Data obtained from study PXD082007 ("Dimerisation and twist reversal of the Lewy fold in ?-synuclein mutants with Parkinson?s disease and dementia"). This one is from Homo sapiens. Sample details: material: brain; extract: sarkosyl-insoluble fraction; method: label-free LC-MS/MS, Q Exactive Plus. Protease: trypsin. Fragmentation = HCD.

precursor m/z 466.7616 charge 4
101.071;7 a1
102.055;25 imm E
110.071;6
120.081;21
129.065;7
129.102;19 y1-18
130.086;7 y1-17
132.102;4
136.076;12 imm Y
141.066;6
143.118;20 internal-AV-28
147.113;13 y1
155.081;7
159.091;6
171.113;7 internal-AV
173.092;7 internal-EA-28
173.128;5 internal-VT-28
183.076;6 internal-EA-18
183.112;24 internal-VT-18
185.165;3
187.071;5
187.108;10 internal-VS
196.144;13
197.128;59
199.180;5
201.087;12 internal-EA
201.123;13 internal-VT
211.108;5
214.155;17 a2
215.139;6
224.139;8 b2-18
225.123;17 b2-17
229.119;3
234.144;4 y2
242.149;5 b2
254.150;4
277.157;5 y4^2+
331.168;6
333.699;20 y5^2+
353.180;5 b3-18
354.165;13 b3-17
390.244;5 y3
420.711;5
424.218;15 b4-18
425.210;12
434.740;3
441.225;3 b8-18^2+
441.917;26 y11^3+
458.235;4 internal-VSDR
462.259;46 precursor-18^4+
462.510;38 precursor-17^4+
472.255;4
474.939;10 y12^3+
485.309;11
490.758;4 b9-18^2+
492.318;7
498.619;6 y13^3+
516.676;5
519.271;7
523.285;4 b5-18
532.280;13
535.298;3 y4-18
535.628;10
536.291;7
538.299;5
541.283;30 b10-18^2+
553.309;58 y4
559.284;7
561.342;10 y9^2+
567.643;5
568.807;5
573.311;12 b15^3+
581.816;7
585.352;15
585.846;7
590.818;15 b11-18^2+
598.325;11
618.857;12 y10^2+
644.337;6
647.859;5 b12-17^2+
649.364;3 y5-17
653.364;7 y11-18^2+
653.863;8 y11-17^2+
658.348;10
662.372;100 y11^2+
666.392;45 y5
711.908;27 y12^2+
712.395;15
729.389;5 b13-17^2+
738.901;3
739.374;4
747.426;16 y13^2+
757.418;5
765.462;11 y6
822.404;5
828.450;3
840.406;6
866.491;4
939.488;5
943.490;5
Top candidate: QLEAVSDRVTVLYRSK - very strong
Error: -2.2 ppm
Share of listed intensity explained: 68%
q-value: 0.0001
Protein: Ubiquinone biosynthesis monooxygenase COQ6, mitochondrial (COQ6, Q9Y2Z9)
Position in protein: 155-170
Protein's organism: Homo sapiens
Measured neutral mass: 1863.017 Da